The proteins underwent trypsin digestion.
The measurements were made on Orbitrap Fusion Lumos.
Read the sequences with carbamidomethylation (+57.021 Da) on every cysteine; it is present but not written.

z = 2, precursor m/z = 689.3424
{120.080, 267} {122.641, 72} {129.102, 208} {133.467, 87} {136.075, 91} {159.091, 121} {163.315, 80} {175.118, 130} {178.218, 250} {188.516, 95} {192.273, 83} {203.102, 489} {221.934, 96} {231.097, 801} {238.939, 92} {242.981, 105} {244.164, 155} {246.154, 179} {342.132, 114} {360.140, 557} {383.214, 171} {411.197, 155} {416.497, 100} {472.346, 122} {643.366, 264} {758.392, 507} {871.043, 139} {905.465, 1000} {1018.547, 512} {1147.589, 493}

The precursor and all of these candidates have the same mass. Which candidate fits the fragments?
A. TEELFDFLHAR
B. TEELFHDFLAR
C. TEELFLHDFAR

Result: A, TEELFDFLHAR.

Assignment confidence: 99%
Marked peaks:
905.465	y7
231.097	b2
360.140	b3
1018.547	y8
758.392	y6
1147.589	y9
203.102	a2
120.080	F immonium
643.366	y5
246.154	y2
383.214	y3
175.118	y1
342.132	b3-H2O